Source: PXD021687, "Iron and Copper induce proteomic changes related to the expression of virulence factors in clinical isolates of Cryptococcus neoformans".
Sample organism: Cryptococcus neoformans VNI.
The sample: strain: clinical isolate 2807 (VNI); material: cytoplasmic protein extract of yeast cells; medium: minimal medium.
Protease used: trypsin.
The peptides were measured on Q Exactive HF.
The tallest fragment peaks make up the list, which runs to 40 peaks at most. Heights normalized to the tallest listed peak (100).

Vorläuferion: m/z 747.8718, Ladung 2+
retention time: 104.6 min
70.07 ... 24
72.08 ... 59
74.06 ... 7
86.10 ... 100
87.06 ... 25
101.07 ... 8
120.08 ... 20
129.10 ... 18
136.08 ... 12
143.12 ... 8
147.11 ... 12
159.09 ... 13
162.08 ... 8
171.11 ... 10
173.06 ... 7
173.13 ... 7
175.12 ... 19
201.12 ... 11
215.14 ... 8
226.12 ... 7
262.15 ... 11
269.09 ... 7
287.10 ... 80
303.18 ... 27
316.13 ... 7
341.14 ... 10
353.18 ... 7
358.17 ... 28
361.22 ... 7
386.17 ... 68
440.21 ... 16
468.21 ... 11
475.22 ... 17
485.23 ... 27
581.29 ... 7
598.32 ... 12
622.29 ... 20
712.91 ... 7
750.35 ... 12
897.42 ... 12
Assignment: DGNVVLFQFGDQR
Conf.: 0.99
Calculated mass: 1493.7263 Da; Precursor mass error: +1.8 ppm; Explained intensity: 73%; Backbone bonds with an ion: 10 of 12; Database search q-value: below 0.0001; Protein match: Dipeptidyl aminopeptidase (CNAG_06416, J9W104); Location: 414-426; Neutral mass: 1493.729 Da; Order taken from the database: D1-G2, G10-D11
What each peak is:
mz,ion
175.12,y(1)
303.18,y(2)
475.22,y(4)
622.29,y(5)
750.35,y(6)
897.42,y(7)
173.06,b(2)
287.10,b(3)
386.17,b(4)
485.23,b(5)
598.32,b(6)
269.09,b(3)-H2O
468.21,b(5)-NH3
581.29,b(6)-NH3
358.17,a(4)
72.08,Imm-V
86.10,Imm-L/I
87.06,Imm-N
101.07,Imm-Q
120.08,Imm-F